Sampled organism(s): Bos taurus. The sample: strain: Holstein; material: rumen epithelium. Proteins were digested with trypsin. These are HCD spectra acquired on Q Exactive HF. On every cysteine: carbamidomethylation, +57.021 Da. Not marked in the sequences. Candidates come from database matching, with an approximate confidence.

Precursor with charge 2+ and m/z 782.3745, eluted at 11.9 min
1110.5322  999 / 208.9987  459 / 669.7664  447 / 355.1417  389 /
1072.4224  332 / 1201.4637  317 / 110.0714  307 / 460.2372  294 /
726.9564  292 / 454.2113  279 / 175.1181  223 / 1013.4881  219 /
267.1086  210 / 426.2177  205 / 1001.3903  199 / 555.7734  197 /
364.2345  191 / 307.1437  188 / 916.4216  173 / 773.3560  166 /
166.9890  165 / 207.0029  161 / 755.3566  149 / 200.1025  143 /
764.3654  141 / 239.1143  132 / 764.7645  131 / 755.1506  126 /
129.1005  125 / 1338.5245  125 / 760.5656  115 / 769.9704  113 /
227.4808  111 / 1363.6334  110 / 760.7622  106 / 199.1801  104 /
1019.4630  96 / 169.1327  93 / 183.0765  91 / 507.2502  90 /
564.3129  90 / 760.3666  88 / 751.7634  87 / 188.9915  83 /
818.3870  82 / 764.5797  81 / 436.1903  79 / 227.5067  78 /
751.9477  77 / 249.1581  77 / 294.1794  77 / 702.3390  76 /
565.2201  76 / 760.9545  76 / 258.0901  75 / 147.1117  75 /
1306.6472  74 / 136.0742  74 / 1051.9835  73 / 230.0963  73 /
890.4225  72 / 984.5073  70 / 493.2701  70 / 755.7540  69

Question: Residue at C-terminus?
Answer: K = lysine.

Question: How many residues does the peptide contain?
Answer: Peptide length = 13 residues.

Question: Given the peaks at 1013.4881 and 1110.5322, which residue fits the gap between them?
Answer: The gap amounts to 97.0441; the matching residue is proline (P) at residue mass 97.0528.

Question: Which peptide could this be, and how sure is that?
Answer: CPPVPPPQQCQQK
Probability correct: 0.99

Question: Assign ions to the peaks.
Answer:
129.1005,y1-H2O
147.1117,y1
230.0963,a2
258.0901,b2
294.1794,internal PPV
355.1417,b3
426.2177,a4
454.2113,b4
507.2502,y8^2
555.7734,y9^2
773.3560,p-H2O^2
916.4216,y7
1013.4881,y8
1110.5322,y9
1306.6472,y11

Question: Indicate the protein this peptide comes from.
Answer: Uncharacterized protein (LOC100848648, A0A3Q1M924), residues 54 to 66.